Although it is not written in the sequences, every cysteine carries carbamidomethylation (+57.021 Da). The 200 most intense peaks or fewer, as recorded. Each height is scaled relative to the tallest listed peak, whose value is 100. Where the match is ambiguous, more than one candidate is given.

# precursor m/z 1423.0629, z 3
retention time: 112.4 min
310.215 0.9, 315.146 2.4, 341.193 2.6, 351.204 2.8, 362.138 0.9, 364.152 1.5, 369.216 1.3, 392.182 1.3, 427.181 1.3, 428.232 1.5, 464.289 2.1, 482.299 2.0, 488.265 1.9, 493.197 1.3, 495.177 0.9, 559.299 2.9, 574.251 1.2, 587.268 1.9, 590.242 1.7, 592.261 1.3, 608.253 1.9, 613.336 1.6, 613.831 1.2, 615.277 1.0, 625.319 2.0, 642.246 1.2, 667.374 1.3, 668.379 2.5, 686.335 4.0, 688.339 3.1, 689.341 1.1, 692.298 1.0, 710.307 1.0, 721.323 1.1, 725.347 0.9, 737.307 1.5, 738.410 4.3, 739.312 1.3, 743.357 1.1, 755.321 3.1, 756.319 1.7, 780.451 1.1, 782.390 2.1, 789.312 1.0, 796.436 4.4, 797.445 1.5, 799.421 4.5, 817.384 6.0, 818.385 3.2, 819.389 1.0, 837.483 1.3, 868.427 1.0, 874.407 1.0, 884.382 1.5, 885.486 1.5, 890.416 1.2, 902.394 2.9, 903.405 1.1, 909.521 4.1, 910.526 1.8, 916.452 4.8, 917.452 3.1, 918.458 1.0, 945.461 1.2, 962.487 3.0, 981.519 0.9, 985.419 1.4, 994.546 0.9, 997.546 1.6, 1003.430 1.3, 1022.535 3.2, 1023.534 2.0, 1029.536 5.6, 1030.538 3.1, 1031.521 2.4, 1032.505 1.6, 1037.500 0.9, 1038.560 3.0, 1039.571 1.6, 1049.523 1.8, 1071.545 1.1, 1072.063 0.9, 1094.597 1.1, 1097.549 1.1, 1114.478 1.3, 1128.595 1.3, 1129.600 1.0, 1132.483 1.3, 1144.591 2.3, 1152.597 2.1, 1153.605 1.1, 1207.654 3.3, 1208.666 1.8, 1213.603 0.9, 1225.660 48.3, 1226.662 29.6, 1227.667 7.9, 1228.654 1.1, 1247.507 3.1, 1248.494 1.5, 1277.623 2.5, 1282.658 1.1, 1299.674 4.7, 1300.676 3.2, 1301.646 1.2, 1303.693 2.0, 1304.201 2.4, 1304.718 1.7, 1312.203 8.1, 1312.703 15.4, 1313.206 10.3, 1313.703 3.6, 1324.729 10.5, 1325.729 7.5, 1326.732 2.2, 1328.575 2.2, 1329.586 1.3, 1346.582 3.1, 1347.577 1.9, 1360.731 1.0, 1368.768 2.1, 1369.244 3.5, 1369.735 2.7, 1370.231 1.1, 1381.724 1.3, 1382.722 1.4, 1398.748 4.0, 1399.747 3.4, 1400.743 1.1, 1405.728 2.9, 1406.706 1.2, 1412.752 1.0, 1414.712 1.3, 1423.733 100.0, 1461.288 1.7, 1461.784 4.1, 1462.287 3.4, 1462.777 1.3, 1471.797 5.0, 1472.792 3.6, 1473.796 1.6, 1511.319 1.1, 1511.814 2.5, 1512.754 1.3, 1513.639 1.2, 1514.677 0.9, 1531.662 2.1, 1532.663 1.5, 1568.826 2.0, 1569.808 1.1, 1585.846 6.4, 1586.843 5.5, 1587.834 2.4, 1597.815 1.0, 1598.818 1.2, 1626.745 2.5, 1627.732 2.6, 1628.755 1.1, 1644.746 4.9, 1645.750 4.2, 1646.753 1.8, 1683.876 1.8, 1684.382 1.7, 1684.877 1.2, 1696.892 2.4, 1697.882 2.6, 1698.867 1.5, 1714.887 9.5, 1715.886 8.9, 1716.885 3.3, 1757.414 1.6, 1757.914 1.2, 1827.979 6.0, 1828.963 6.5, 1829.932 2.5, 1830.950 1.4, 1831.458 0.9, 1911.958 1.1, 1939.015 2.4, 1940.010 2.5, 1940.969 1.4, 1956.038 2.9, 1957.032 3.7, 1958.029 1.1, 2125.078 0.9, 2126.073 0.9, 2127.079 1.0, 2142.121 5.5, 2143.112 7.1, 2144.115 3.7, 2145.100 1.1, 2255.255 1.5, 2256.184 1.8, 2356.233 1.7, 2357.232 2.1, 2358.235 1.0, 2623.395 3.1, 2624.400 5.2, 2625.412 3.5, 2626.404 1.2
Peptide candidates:
1. LDYSEFFTEDVGQLPGLTIWQIENFVPVLVEEAFHGK: 90%
Modified residues: none
Precursor error: +10.9 ppm
Explained intensity: 58%
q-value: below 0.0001
From protein: Protein flightless-1 homolog (FLII, Q13045)
Taxon: Homo sapiens
Neutral mass: 4266.167 Da
Peak labels: y11 = 1225.660 | y11 iso1 = 1226.662 | y23^2+ iso1 = 1312.703 | y12 = 1324.729 | y23^2+ iso2 = 1313.206 | y15 = 1714.887 | y15 iso1 = 1715.886 | y23^2+ = 1312.203 | y11 iso2 = 1227.667 | y12 iso1 = 1325.729 | y18 iso1 = 2143.112 | y14 = 1585.846 | y7 = 817.384 | y16 = 1827.979 | y9 = 1029.536 | y18 = 2142.121 | y14 iso1 = 1586.843 | y23 iso1 = 2624.400 | y13 = 1471.797 | b14 = 1644.746 | y8 = 916.452 | b14 iso1 = 1645.750 | y26^2+ iso1 = 1461.784 | y17 iso1 = 1957.032 | y18 iso2 = 2144.115 | y23^2+ iso3 = 1313.703 | y13 iso1 = 1472.792 | y23 iso2 = 2625.412 | y26^2+ iso2 = 1462.287 | y15 iso2 = 1716.885 | y11-H2O = 1207.654 | y7 iso1 = 818.385 | y8 iso1 = 917.452 | y9 iso1 = 1030.538 | b10 = 1247.507 | b11 = 1346.582 | b6 = 755.321 | y23 = 2623.395 | y6 = 688.339 | b7 = 902.394 | y5 = 559.299 | y17 = 1956.038 | y15-H2O iso1 = 1697.882 | y3 = 341.193 | b14-H2O = 1626.745 | int(PGLTIW) = 668.379 | y17-NH3 iso1 = 1940.010 | y23-NH3^2+ iso1 = 1304.201 | y15-H2O = 1696.892 | y14 iso2 = 1587.834 | int(WQ) = 315.146 | y17-NH3 = 1939.015 | y12 iso2 = 1326.732 | b11-H2O = 1328.575 | y20 iso1 = 2357.232 | b13 = 1531.662 | y14-NH3 = 1568.826 | int(PGLTI) = 482.299 | y23-NH3^2+ = 1303.693 | b5 = 608.253 | y4 = 488.265 | b11 iso1 = 1347.577 | b14 iso2 = 1646.753 | y11-H2O iso1 = 1208.666 | y26^2+ = 1461.288 | y20 = 2356.233 | b6 iso1 = 756.319 | b5-H2O = 590.242 | y13 iso2 = 1473.796 | y11^2+ = 613.336 | b13 iso1 = 1532.663 | b6-H2O = 737.307 | int(SEF) = 364.152 | int(IWQ) = 428.232 | b7-H2O = 884.382 | b8-H2O = 985.419 | int(PGLT) = 369.216 | int(FTED) = 493.197 | b9 = 1132.483 | b9-H2O = 1114.478 | y10 = 1128.595 | b3 = 392.182 | b11-H2O iso1 = 1329.586 | y26^2+ iso3 = 1462.777 | b8 = 1003.430 | b13-H2O = 1513.639 | y23 iso3 = 2626.404 | y6 iso1 = 689.341 | b7 iso1 = 903.405 | y17 iso2 = 1958.029 | y18^2+ = 1071.545 | y20 iso2 = 2358.235 | y18-NH3 iso2 = 2127.079 | y10 iso1 = 1129.600 | y7 iso2 = 819.389 | y8 iso2 = 918.458 | int(DYSE) = 495.177 | int(PVL) = 310.215 | y18-NH3 = 2125.078 | y18-NH3 iso1 = 2126.073

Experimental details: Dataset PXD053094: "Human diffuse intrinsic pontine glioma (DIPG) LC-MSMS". Taxonomy: Homo sapiens. Recorded for this sample: material: anti-Flag immunoprecipitate from whole-cell lysate; extract: Flag affinity pull-down, SDS-PAGE gel bands. For digestion, trypsin was used. Data were collected with HCD fragmentation on Q Exactive HF.